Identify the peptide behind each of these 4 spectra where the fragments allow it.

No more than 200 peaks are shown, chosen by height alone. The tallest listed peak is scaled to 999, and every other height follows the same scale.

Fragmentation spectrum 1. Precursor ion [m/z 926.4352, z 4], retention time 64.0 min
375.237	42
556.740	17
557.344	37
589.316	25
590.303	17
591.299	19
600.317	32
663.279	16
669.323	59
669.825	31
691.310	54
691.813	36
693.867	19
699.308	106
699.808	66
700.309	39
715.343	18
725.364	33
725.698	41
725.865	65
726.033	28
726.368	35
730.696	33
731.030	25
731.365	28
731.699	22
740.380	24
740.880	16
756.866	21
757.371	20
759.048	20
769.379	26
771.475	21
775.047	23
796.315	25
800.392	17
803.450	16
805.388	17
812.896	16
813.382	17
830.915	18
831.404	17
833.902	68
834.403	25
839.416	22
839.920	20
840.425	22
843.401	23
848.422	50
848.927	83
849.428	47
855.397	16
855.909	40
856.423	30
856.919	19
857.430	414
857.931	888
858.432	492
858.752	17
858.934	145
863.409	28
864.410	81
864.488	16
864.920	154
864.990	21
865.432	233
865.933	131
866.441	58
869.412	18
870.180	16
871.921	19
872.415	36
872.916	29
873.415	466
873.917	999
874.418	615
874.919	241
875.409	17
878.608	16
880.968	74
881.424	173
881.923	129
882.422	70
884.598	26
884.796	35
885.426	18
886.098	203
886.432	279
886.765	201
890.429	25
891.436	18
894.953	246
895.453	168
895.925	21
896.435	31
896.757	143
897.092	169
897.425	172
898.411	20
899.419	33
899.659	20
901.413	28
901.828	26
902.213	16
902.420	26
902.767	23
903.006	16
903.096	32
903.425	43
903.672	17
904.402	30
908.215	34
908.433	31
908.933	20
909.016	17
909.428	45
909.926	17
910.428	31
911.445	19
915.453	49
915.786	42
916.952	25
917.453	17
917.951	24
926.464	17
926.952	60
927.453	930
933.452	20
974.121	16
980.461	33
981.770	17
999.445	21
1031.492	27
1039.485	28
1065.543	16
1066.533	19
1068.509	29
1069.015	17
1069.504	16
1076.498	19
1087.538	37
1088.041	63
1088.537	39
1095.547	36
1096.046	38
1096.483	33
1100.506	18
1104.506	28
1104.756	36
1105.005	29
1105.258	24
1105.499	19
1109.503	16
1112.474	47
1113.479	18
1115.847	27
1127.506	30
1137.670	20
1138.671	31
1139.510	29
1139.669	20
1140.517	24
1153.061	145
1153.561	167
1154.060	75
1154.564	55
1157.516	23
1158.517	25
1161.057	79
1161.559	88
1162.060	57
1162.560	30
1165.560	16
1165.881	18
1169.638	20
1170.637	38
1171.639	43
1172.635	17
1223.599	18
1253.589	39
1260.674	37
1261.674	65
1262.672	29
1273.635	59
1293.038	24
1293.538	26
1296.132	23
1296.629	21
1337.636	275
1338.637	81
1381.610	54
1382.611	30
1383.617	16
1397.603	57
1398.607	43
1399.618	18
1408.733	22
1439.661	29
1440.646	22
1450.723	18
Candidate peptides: not identified

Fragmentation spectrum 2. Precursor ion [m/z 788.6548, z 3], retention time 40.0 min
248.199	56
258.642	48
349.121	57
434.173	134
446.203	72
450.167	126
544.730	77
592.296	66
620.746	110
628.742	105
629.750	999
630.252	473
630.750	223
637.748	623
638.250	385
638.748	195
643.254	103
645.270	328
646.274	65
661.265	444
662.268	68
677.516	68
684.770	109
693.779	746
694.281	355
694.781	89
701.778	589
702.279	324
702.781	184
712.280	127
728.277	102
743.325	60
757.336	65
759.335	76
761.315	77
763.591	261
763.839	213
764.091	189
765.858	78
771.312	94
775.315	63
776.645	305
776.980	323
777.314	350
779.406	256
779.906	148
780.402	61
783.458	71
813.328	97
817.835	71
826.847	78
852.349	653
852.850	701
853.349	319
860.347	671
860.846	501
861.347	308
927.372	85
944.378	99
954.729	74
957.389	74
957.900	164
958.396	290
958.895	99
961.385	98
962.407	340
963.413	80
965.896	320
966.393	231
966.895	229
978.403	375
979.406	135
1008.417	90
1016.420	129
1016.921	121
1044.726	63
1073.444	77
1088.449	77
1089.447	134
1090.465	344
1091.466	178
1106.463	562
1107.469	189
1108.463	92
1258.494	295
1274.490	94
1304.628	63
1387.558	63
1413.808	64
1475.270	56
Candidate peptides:
1. NSMTPNPGYQPSM[+31.9898]NTSDM[+15.9949]MGR (20%)
2. NSMTPNPGYQPSM[+31.9898]NTSDMM[+15.9949]GR (15%)
3. other (65%)
Peaks accounted for (best match): 434.17 = b4, 446.20 = int(PGYQ), 628.74 = y11-H2O^2, 637.75 = y11^2, 638.25 = y11^2+i, 638.75 = y11^2+2i, 645.27 = b6, 646.27 = b6+i, 701.78 = y12^2, 702.28 = y12^2+i, 702.78 = y12^2+2i, 712.28 = y6, 813.33 = y7, 860.35 = y15^2, 860.85 = y15^2+i, 861.35 = y15^2+2i, 927.37 = y8, 957.39 = y17-NH3^2, 962.41 = b9, 963.41 = b9+i, 965.90 = y17^2, 966.39 = y17^2+i, 966.90 = y17^2+2i, 1016.42 = y18^2, 1016.92 = y18^2+i, 1073.44 = b10-NH3, 1090.47 = b10, 1091.47 = b10+i, 1274.49 = y11

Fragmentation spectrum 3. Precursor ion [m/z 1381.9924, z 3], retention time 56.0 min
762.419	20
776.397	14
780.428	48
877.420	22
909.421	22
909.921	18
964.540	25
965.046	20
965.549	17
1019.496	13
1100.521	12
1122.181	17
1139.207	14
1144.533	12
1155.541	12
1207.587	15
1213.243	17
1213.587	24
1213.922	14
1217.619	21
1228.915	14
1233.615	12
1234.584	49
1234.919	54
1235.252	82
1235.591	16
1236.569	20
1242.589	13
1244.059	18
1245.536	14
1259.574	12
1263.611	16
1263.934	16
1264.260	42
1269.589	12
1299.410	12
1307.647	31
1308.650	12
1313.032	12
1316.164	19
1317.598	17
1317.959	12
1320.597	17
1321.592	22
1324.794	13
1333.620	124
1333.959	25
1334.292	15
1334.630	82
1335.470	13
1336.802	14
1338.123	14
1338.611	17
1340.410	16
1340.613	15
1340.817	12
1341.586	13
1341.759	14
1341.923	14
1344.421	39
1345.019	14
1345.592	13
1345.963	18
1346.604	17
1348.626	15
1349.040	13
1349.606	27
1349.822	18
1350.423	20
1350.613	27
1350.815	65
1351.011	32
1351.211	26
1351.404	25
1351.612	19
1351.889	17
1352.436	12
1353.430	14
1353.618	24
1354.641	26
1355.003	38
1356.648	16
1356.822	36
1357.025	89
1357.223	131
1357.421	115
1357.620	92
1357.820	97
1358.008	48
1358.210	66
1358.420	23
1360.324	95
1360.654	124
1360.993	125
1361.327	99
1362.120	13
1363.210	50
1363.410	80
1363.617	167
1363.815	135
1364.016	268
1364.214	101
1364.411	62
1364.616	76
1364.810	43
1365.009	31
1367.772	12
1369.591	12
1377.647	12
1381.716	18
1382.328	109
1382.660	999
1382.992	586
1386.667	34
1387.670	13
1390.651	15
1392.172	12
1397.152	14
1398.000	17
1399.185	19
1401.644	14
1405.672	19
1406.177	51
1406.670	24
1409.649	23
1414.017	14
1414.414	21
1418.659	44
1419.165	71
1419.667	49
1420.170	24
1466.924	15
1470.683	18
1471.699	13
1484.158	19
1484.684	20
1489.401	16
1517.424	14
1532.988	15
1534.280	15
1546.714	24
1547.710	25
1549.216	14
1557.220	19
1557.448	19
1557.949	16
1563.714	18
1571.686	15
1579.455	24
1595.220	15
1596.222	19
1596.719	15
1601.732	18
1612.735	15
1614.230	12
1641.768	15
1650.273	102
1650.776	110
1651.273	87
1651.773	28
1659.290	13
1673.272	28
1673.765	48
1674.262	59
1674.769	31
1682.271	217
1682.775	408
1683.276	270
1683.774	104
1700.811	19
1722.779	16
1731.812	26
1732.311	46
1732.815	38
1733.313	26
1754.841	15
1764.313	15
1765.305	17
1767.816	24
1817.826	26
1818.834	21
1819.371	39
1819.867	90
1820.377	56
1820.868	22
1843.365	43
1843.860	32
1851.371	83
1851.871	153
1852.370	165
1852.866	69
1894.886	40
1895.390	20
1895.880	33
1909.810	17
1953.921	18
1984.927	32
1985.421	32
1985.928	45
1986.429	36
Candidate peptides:
1. SGPLSPAAVPGNQMPPRPPSGQSDSIM[+15.9949]HPSMNQSSIAQDR with an M+1 precursor (90%)
Peaks accounted for: 762.42 = b9-H2O, 776.40 = y7, 780.43 = b9, 877.42 = y16-CH4SO^2, 909.42 = y16^2, 909.92 = y16^2+i, 1236.57 = y11, 1307.65 = b14, 1308.65 = b14+i, 1333.62 = y12, 1334.63 = y12+i, 1360.32 = p-CH4SO^3, 1360.65 = p-CH4SO^3+i, 1360.99 = p-CH4SO^3+2i, 1361.33 = p-CH4SO^3+3i, 1386.67 = y26-CH4SO^2, 1397.15 = b28-NH3^2, 1405.67 = b28^2, 1406.18 = b28^2+i, 1406.67 = b28^2+2i, 1409.65 = y26-H2O^2, 1418.66 = y26^2, 1419.17 = y26^2+i, 1419.67 = y26^2+2i, 1420.17 = y26^2+3i, 1470.68 = y13, 1471.70 = y13+i, 1596.22 = y29-H2O^2, 1596.72 = y29-H2O^2+i, 1650.27 = y31-CH4SO^2, 1650.78 = y31-CH4SO^2+i, 1651.27 = y31-CH4SO^2+2i, 1651.77 = y31-CH4SO^2+3i, 1673.27 = y31-H2O^2, 1673.77 = y31-H2O^2+i, 1674.26 = y31-H2O^2+2i, 1674.77 = y31-H2O^2+3i, 1682.27 = y31^2, 1682.78 = y31^2+i, 1683.28 = y31^2+2i, 1683.77 = y31^2+3i, 1731.81 = y32^2, 1732.31 = y32^2+i, 1732.82 = y32^2+2i, 1733.31 = y32^2+3i, 1817.83 = y16, 1818.83 = y16+i, 1819.37 = b36-NH3^2, 1819.87 = b36-NH3^2+i, 1820.38 = b36-NH3^2+2i, 1820.87 = b36-NH3^2+3i, 1851.37 = y35^2, 1851.87 = y35^2+i, 1852.37 = y35^2+2i, 1852.87 = y35^2+3i, 1894.89 = y36^2, 1895.39 = y36^2+i, 1895.88 = y36^2+2i, 1984.93 = b39^2, 1985.42 = b39^2+i, 1985.93 = b39^2+2i, 1986.43 = b39^2+3i

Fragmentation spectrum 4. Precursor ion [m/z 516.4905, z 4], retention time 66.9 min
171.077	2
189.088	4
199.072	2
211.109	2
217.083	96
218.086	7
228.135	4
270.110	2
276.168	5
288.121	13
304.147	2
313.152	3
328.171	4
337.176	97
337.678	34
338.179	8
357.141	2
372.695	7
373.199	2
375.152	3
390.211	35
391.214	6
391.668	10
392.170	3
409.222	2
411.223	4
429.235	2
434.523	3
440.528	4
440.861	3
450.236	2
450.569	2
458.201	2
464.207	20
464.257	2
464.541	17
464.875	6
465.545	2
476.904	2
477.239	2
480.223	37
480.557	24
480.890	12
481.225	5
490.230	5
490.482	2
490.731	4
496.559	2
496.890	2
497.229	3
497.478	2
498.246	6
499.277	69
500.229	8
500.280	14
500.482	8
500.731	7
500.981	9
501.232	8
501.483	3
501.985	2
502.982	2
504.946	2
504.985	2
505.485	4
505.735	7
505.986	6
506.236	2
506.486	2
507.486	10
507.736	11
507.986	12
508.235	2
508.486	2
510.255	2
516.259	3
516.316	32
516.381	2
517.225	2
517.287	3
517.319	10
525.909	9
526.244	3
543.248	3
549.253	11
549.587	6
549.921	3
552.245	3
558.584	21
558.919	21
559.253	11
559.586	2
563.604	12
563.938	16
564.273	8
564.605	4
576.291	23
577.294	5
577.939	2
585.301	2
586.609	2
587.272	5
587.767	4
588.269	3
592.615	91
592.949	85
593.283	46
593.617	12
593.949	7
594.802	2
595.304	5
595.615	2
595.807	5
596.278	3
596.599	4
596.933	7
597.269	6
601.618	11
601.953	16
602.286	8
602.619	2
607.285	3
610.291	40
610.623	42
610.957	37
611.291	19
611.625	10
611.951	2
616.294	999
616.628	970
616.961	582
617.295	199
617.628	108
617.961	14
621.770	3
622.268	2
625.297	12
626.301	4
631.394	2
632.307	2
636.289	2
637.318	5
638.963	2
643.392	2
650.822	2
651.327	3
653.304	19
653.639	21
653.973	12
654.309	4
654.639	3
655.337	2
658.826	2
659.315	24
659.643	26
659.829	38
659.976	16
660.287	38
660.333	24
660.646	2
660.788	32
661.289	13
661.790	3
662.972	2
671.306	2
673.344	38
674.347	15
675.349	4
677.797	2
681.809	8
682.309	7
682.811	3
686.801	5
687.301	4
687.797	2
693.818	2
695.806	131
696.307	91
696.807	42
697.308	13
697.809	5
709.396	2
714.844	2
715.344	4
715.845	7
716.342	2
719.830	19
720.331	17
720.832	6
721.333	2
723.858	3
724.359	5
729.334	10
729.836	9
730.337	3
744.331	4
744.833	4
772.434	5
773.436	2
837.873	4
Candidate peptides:
1. SEASLHPVLMSEAPWNTR with a calcium ion in place of two protons (+37.947 Da) (unlocalised) (90%)
Peaks accounted for: 189.09 = a2, 199.07 = b2-H2O, 217.08 = b2, 218.09 = b2+i, 270.11 = b3-H2O, 276.17 = y2, 288.12 = b3, 304.15 = b6-H2O^2, 313.15 = b6^2, 328.17 = y5-H2O^2, 337.18 = y5^2, 337.68 = y5^2+i, 338.18 = y5^2+2i, 357.14 = b4-H2O, 372.70 = y6^2, 373.20 = y6^2+i, 375.15 = b4, 390.21 = y3, 391.21 = y3+i, 409.22 = int(ASLH), 525.91 = y13^3, 526.24 = y13^3+i, 563.60 = y14^3, 563.94 = y14^3+i, 564.27 = y14^3+2i, 564.61 = y14^3+3i, 576.29 = y4, 577.29 = y4+i, 592.62 = y15^3, 592.95 = y15^3+i, 593.28 = y15^3+2i, 593.62 = y15^3+3i, 607.29 = b6-H2O, 616.29 = y16^3, 616.63 = y16^3+i, 616.96 = y16^3+2i, 617.30 = y16^3+3i, 621.77 = y10^2, 622.27 = y10^2+i, 625.30 = b6, 626.30 = b6+i, 655.34 = y5-H2O, 660.29 = b12^2, 660.79 = b12^2+i, 661.29 = b12^2+2i, 661.79 = b12^2+3i, 671.31 = y11^2, 673.34 = y5, 674.35 = y5+i, 675.35 = y5+2i, 686.80 = b13-H2O^2, 687.30 = b13-H2O^2+i, 687.80 = b13-H2O^2+2i, 695.81 = b13^2, 696.31 = b13^2+i, 696.81 = b13^2+2i, 697.31 = b13^2+3i, 719.83 = y12^2, 720.33 = y12^2+i, 720.83 = y12^2+2i, 721.33 = y12^2+3i, 744.33 = b14^2, 744.83 = b14^2+i

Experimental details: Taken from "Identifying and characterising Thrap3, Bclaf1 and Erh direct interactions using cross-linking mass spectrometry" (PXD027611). The sample material stems from Mus musculus. Recorded for this sample: strain: mouse embryonic stem cells; material: nuclear extract; treatment: DSSO cross-linking; extract: anti-ARID1A immunoprecipitation, high-pH reversed-phase fractionated. The protease here was trypsin. Instrument: Orbitrap Fusion Lumos, CID.